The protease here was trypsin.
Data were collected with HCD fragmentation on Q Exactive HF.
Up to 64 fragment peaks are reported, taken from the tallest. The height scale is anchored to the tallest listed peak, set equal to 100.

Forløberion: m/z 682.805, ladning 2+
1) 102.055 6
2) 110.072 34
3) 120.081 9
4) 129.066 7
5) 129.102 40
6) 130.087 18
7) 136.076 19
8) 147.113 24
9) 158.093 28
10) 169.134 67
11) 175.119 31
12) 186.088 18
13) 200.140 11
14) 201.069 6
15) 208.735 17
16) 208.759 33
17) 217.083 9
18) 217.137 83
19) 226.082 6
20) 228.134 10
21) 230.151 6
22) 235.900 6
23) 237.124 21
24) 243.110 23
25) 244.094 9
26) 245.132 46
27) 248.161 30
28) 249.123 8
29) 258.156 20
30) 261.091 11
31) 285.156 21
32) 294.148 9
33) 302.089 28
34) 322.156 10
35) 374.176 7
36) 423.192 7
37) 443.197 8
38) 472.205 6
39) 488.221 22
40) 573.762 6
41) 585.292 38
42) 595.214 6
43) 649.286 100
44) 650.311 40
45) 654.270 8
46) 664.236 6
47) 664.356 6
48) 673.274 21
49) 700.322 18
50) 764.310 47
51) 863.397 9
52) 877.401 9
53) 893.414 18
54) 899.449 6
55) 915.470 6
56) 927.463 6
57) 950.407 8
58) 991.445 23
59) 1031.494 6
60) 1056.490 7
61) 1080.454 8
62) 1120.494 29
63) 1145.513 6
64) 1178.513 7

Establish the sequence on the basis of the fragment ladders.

Precursor: m/z 682.805; charge: 2+; neutral mass: 1363.595 Da.

Reading the y ions from the C-terminus, with water plus a proton (19.018) as the start:
y1 147.113: +128.095 = K
y2 294.148: +147.035 = M(+15.99)
y3 423.192: +129.044 = E
y5 649.286: +226.094 = a gap that could be E + P
y6 764.310: +115.024 = D
y7 877.401: +113.091 = L/I
y8 991.445: +114.044 = N
y9 1120.494: +129.049 = E
Spacing between the final y ion and MH+: 244.11 = a gap that could be F + P, or L/I + M

From a start of one proton (1.007), the b ions read from the N-terminal end:
b2 245.132: +244.125 = a gap that could be F + P, or L/I + M
b3 374.176: +129.044 = E
b4 488.221: +114.045 = N

What the steps support is [gap 244.125]ENLD[gap 226.094]EM[+15.9949]K; they leave the rest open. L = Leu or Ile.

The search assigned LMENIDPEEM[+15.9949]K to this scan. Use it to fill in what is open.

The gap of 244.125 is LM, calculated 244.125.
The gap of 226.094 is PE, calculated 226.095.
The peptide's calculated mass is 1363.600 Da.

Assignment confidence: 99%
Matched peaks: 147.113 y1, 294.148 y2, 423.192 y3, 649.286 y5, 764.310 y6, 877.401 y7, 991.445 y8, 1120.494 y9, 245.132 b2, 374.176 b3, 488.221 b4, 129.102 y1-H2O, 130.087 y1-NH3, 230.151 y2-CH4SO, 585.292 y5-CH4SO, 1056.490 y9-CH4SO, 217.137 a2, 472.205 ENID internal, 102.055 imm(E)